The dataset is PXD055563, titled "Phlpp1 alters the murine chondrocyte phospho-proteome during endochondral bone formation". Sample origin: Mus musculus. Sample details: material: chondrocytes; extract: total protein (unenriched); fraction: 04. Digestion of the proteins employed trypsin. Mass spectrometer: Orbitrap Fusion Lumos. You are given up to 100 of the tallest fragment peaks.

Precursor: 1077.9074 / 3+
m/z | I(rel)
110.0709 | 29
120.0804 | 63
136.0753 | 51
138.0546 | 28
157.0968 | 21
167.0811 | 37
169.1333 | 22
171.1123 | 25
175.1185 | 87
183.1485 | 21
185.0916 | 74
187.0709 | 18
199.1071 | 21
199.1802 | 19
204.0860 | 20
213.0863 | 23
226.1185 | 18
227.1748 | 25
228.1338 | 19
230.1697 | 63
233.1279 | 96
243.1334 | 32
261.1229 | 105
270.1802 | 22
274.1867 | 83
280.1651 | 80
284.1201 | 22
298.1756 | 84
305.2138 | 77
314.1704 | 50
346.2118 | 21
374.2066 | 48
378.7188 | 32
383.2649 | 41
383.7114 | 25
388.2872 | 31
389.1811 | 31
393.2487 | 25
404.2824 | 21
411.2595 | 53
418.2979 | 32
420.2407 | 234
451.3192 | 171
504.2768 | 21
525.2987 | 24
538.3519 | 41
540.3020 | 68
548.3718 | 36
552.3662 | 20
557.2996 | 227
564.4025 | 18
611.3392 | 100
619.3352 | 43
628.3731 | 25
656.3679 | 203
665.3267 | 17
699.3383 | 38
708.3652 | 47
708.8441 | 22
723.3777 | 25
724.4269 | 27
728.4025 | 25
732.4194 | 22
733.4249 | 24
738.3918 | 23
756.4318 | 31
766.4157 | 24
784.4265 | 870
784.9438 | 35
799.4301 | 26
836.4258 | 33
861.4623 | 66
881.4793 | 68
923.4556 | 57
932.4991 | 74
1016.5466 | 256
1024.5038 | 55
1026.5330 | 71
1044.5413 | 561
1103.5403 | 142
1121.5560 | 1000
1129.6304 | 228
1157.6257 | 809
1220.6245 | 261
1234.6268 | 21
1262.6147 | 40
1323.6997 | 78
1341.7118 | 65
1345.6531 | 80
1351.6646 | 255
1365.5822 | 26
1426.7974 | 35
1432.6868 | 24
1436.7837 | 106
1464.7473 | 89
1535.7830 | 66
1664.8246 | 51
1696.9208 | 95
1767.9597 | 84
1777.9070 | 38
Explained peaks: {"y1": 175.1185, "y2": 274.1867, "y4": 504.2768, "y6": 708.3652, "y7": 836.4258, "y8": 923.4556, "y9": 1024.5038, "y10": 1121.5560, "y11": 1220.6245, "y12": 1351.6646, "y13": 1464.7473, "y14": 1535.7830, "y15": 1664.8246, "y16": 1777.9070, "b1": 420.2407, "b2": 557.2996, "b3": 656.3679, "b4": 784.4265, "b5": 881.4793, "b6": 1044.5413, "b7": 1157.6257, "b9": 1341.7118, "b12": 1696.9208, "b13": 1767.9597, "y10-H2O": 1103.5403, "b4-H2O": 766.4157, "b4-H2O^2": 383.7114, "b6-H2O": 1026.5330, "b8-NH3^2": 619.3352, "b9-H2O": 1323.6997, "b10-H2O": 1436.7837, "a3": 628.3731, "a4": 756.4318, "a6": 1016.5466, "a7": 1129.6304, "internal PS-CO": 157.0968, "internal PS-H2O": 167.0811, "internal PT-CO": 171.1123, "internal PS": 185.0916, "internal PT": 199.1071, "internal IL-CO": 199.1802, "internal QP": 226.1185, "internal IL": 227.1748, "internal VQ": 228.1338, "internal PY-CO": 233.1279, "internal LE": 243.1334, "internal PY": 261.1229, "internal IPS-H2O": 280.1651, "internal IPS": 298.1756, "internal LEA": 314.1704, "internal PYI": 374.2066, "internal QPY": 389.1811, "internal IPSI": 411.2595, "internal PSILE": 540.3020, "internal PSILEA": 611.3392, "imm H": 110.0709, "imm F": 120.0804, "imm Y": 136.0753, "intact tag": 305.2138}
Peptide call: [+304.2071]-N[+0.9840]HVQPYIPSILEALMVPTSQGFTEVR
Probability: 99%
Modified residues: a TMTpro tag on the N-terminus and deamidation on N1
Calculated monoisotopic mass: 3230.6970 Da
Precursor mass error: +1.0 ppm
Backbone bonds with an ion: 22 of 25
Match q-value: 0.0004
Protein match: Protein Niban 2 (Niban2, Q8R1F1)
Protein positions: 337-362
Precursor neutral mass: 3230.700 Da
Residues the ladder does not order: P8-S9, G21-F22, T23-E24